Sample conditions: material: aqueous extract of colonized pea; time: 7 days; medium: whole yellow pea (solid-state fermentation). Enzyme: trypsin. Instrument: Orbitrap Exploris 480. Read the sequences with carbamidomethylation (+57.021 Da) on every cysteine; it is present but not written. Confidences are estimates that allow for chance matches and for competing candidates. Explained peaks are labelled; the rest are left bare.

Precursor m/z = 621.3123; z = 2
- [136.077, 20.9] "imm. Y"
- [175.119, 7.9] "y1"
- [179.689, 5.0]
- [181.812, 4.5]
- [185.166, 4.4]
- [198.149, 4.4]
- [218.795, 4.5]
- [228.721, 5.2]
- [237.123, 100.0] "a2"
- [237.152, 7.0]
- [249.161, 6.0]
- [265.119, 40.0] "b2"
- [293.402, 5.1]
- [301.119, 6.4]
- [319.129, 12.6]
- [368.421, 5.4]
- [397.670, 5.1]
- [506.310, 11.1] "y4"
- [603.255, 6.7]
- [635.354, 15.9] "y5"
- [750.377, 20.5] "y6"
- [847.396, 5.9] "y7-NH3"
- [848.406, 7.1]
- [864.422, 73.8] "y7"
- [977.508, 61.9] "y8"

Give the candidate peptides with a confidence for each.
1. TYINDEALFR: 99%

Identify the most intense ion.
The signal at m/z 237.123 is annotated a2: the first 2 residues (TY), charge 1+, minus CO.

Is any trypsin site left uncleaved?
The peptide contains none.

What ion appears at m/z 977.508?
That peak, m/z 977.508, is y8: the last 8 residues (INDEALFR), charge 1+.